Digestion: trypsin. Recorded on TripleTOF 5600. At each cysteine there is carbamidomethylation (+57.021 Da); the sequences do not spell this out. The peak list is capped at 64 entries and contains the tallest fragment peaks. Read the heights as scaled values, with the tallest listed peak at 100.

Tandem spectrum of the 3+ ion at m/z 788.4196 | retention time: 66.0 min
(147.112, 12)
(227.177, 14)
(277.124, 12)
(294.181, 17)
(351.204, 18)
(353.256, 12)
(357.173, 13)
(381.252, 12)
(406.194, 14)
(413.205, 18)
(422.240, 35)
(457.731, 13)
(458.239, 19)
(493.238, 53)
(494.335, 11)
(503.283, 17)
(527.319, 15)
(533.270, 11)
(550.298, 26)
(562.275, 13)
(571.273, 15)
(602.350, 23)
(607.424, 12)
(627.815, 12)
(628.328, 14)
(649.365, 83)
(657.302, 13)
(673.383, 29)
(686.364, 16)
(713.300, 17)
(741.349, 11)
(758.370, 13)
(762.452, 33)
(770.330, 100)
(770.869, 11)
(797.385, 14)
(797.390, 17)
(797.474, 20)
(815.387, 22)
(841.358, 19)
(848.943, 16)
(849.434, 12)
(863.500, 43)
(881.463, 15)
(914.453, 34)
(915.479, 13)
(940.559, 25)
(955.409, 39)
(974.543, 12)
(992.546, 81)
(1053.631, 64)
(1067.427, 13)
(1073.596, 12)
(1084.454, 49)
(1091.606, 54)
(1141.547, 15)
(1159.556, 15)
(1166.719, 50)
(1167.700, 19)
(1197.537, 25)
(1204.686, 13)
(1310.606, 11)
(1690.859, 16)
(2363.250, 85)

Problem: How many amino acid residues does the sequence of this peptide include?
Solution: Number of residues: 23.

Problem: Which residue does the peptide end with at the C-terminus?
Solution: K, lysine.

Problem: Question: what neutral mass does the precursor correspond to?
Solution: Mass (neutral) 2362.237 Da, computed as (m/z − 1.00728) × 3.

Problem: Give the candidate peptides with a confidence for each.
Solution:
1. LLFEVAPLGLLIENAGGYSSDGK | 99%

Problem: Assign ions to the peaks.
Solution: 147.112 y1+; 406.194 y4+; 713.300 y7+; 770.330 y8+; 841.358 y9+; 955.409 y10+; 1084.454 y11+; 1197.537 y12+; 1310.606 y13+; 1690.859 y17+; 881.463 y18++; 227.177 b2+; 503.283 b4+; 602.350 b5+; 673.383 b6+; 940.559 b9+; 1053.631 b10+; 1166.719 b11+; 1067.427 y11-NH3+; 2363.250 parent+; 357.173 IEN internal; 494.335 PLGLL internal
Another precursor seems to contribute: QTDIQATGVASSLVETIVQAGFK [z=3] - 294.181 y2+; 351.204 y3+; 422.240 y4+; 550.298 y5+; 649.365 y6+; 758.370 b7+; 762.452 y7+; 815.387 b8+; 863.500 y8+; 914.453 b9+; 1091.606 y10+; 1159.556 b12+; 1204.686 y11+